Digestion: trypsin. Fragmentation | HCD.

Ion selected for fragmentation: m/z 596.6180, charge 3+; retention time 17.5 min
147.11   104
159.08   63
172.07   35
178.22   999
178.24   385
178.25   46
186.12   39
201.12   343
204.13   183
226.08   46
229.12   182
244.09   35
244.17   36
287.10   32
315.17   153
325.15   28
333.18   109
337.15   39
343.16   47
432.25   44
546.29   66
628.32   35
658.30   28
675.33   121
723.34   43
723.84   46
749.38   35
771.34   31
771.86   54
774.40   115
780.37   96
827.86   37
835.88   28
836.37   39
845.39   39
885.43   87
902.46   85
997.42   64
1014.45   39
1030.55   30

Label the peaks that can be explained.
y(1)+ +K (147.11) | y(2)+ +G (204.13) | y(3)+ +E (333.18) | y(4)+ +V (432.25) | y(5)+ +N (546.29) | y(6)+ +E (675.33) | y(7)+ +V (774.40) | y(8)+ +Q (902.46) | y(9)+ +K (1030.55) | y(13)++ (723.34) | y(14)++ +N (780.37) | b(2)+ +VE (229.12) | b(3)+ +N (343.16) | b(9)+ (1014.45) | y(2)-H2O+ (186.12) | y(6)-NH3+ (658.30) | y(8)-NH3+ (885.43) | y(11)-H2O++ (628.32) | y(14)-NH3++ (771.86) | y(15)-H2O++ (835.88) | y(15)-NH3++ (836.37) | b(3)-H2O+ (325.15) | b(9)-NH3+ (997.42) | a(2)+ (201.12) | a(3)+ (315.17) | NG internal (172.07) | EN-H2O internal (226.08) | EN internal (244.09) | NGD internal (287.10) | y(13)++ M+1 (723.84)

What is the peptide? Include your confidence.
1. VENGDENKQVENVEGK (very strong)

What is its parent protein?
DEK domain-containing chromatin-associated protein 3 (DEK3, Q9SUA1), residues 200 to 215; it is shared, with other genes numbering 4.